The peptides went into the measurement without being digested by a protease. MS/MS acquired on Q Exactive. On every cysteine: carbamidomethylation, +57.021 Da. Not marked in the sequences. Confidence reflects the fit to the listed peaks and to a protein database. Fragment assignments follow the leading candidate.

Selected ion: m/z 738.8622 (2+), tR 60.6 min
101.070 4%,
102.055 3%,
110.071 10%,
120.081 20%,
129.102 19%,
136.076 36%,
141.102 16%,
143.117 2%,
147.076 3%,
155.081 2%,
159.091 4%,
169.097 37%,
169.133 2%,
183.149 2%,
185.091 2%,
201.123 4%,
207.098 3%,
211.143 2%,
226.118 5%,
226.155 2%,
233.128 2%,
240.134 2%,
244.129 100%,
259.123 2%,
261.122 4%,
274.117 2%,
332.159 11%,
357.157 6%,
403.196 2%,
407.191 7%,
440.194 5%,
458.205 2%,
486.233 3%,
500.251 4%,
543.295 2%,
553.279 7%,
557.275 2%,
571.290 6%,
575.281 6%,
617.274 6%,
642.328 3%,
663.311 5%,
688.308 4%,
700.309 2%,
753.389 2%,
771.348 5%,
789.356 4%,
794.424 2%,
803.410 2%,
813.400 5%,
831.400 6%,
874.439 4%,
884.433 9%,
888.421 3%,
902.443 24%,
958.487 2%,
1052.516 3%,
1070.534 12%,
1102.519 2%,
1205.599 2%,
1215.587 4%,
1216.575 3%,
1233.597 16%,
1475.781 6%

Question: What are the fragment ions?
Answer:
- y2, 147.076
- y3, 244.129
- y4, 407.191
- y6, 575.281
- b2, 169.097
- b3, 332.159
- b5, 486.233
- b6, 557.275
- b7, 688.308
- b8, 789.356
- b9, 902.443
- b11, 1070.534
- b12, 1233.597
- y3-H2O, 226.118
- b8-H2O, 771.348
- b9-H2O, 884.433
- b11-H2O, 1052.516
- b12-H2O, 1215.587
- a2, 141.102
- a12, 1205.599
- int. PG, 155.081
- int. IP-CO, 183.149
- int. IP, 211.143
- int. PY-CO, 233.128
- int. PY, 261.122
- int. PGAM, 357.157
- int. AYPA, 403.196
- int. PGAMT, 458.205
- int. PAYPA, 500.251
- int. PGAMTI, 571.290
- int. PYPGAM, 617.274
- Imm-Y, 136.076

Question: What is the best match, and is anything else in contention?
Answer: APYPGAMTIPAYPAG
Posterior probability: 99%

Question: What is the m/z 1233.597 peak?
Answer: m/z 1233.597 is labelled b12, which refers to the first 12 residues (APYPGAMTIPAY), charge 1+.

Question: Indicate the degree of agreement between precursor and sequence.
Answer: Compared with the calculated m/z (738.8632), the error amounts to -1.4 ppm.